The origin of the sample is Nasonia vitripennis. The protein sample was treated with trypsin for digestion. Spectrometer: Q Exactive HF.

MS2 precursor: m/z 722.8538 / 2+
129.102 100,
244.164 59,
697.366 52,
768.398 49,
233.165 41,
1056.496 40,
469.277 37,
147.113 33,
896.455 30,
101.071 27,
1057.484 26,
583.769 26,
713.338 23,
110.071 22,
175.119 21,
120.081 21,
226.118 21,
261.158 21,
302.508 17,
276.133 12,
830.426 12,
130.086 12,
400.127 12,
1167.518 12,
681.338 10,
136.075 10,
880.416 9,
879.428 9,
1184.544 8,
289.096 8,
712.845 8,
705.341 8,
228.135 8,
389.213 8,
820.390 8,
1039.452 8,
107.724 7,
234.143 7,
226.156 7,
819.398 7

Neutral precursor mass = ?
In daltons, 1443.693, from (m/z − 1.00728) × 2.

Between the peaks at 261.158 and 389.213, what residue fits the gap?
The gap comes to 128.055. The residue that fits is glutamine (Q), residue mass 128.059.

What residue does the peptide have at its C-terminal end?
Lysine [K].

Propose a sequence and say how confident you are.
{"IFQC(cam)QAGGNPQPK": "high, 99%"}

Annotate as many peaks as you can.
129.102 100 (y1-H2O),
244.164 59 (y2),
697.366 52 (y7),
768.398 49 (y8),
233.165 41 (a2),
1056.496 40 (y10),
469.277 37 (y4),
147.113 33 (y1),
896.455 30 (y9),
101.071 27 (imm. Q),
1057.484 26 (?),
583.769 26 (?),
713.338 23 (?),
110.071 22 (?),
175.119 21 (?),
120.081 21 (imm. F),
226.118 21 (internal PQ),
261.158 21 (b2),
302.508 17 (?),
276.133 12 (internal FQ),
830.426 12 (?),
130.086 12 (y1-NH3),
400.127 12 (?),
1167.518 12 (y11-NH3),
681.338 10 (?),
136.075 10 (?),
880.416 9 (?),
879.428 9 (y9-NH3),
1184.544 8 (y11),
289.096 8 (internal QC(cam)),
712.845 8 (?),
705.341 8 (?),
228.135 8 (?),
389.213 8 (b3),
820.390 8 (?),
1039.452 8 (y10-NH3),
107.724 7 (?),
234.143 7 (?),
226.156 7 (y2-H2O),
819.398 7 (?)